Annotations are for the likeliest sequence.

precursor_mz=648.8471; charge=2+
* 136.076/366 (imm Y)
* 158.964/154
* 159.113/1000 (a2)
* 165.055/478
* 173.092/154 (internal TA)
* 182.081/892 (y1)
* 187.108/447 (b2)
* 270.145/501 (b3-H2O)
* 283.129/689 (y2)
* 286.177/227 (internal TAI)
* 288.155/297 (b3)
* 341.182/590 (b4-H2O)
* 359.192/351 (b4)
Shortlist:
1) SVTAIVWTGVTY	probable, 90%
Mods: none; Calculated monoisotopic mass: 1295.6762 Da; Matched intensity: 90%; Cleavages seen: 5 of 11; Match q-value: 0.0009; Neutral mass: 1295.680 Da; Peptide ends: one end was not made by the enzyme

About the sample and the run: Cleavage enzyme: trypsin. What were the spectra measured on? Q Exactive.